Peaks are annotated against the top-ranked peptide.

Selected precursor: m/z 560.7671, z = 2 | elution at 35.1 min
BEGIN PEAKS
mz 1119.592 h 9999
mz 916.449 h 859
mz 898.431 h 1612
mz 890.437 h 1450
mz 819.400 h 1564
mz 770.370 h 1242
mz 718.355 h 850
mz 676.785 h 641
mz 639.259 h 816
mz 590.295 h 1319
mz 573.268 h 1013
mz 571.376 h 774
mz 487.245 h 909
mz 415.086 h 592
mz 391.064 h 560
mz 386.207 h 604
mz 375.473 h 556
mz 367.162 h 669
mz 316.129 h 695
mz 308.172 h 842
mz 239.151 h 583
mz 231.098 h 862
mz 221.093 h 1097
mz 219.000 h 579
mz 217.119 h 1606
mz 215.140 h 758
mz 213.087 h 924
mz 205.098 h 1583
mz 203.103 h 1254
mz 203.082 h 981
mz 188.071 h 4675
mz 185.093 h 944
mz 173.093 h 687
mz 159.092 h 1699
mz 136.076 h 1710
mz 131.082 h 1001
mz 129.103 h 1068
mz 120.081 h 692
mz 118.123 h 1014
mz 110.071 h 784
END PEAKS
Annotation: y1 +W at 205.098 | y4 +KEQ at 590.295 | y5 +Q at 718.355 | y6 +T at 819.400 | y7 +A at 890.437 | b2 +ET at 231.098 | b8 at 916.449 | y2-NH3 at 316.129 | y4-NH3 at 573.268 | y8-H2O^2 at 487.245 | b2-H2O at 213.087 | b7-H2O at 770.370 | b8-H2O at 898.431 | a2 at 203.103 | internal QKE at 386.207 | imm W at 159.092
Top candidate: ETATQKEQW - 99%
Mods: none | Elemental formula: C48H73N13O18 | Matched intensity: 35% | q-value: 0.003 | Source protein: CD44 antigen (CD44, P16070) | Position in protein: 395-403 | Measured neutral mass: 1119.520 Da | Residues the ladder does not order: E1-T2, K6-Q8

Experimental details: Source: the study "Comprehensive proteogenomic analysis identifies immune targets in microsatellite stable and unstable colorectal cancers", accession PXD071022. Species sampled: Homo sapiens. HLA class I immunopeptidomics of primary colorectal tumours was combined with matched RNA-seq. The aim was to find tumour-associated and aberrantly expressed tumour-specific antigens, and to test whether microsatellite-stable tumours are antigen poor compared with microsatellite-unstable ones. Each tumour gave one immunoprecipitation, injected twice. Sample conditions: material: primary tumor tissue (large intestine); clinical group: colorectal adenocarcinoma; extract: HLA class I peptides (W6/32 immunoprecipitation). No digest: the peptides were measured without adding a protease. Analysis was carried out on Orbitrap Ascend.